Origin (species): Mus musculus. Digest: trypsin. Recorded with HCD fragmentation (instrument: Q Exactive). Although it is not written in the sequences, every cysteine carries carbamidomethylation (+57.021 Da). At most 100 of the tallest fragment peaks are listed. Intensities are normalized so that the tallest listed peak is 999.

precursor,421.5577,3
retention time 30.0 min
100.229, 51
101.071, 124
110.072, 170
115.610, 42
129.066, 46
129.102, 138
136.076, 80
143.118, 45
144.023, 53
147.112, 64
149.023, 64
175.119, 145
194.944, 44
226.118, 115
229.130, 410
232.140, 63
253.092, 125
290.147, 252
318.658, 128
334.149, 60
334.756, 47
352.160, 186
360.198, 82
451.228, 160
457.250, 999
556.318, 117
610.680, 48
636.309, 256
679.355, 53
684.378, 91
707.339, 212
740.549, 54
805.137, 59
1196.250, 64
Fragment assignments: 175.119 (y1), 232.140 (y2), 360.198 (y3), 457.250 (y4), 229.130 (y4++), 556.318 (y5), 684.378 (y7), 253.092 (b2), 352.160 (b3), 451.228 (b4), 226.118 (b4++), 290.147 (b5++), 636.309 (b6), 318.658 (b6++), 707.339 (b7), 334.149 (b3-H2O), 129.066 (int. GA), 101.071 (immonium Q), 110.072 (immonium H)
Top hit: HDVVQGAVPQGR [secure, 99%]
Chemical formula: C53H87N19O17 | Matched intensity: 81% | Backbone bonds with an ion: 10 of 11 | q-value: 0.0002 | Organism: Mus musculus | Neutral mass: 1261.651 Da | Residues the ladder does not order: H1-D2